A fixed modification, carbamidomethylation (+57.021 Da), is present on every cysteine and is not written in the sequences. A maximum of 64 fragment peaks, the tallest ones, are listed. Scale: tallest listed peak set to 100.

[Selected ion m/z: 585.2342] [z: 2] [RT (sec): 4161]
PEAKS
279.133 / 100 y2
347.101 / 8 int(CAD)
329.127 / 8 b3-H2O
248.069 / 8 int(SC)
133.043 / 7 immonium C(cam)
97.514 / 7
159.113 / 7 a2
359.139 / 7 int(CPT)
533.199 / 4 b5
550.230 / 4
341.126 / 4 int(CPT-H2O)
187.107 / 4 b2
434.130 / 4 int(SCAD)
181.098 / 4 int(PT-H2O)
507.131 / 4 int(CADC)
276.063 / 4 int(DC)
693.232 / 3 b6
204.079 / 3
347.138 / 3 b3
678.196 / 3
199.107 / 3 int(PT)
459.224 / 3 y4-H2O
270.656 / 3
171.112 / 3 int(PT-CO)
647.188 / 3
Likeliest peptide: VSCADCPTPY
Assignment confidence: almost certain, 99%
Next best: n/a
Modifications: only the fixed ones
Elemental formula: C48H72N12O18S2
Calculated monoisotopic mass: 1168.4529 Da
Precursor mass error: +0.8 ppm
Bonds covered: 5 of 9
Neutral mass: 1168.454 Da
Residues whose order the peaks leave open: V1-S2, A4-D5, P7-T8, P9-Y10

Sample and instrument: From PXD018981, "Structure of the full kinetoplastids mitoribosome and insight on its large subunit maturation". Species in the dataset: Leishmania tarentolae and Trypanosoma cruzi cruzi. Digestion of the proteins employed trypsin. What were the spectra measured on? Q Exactive.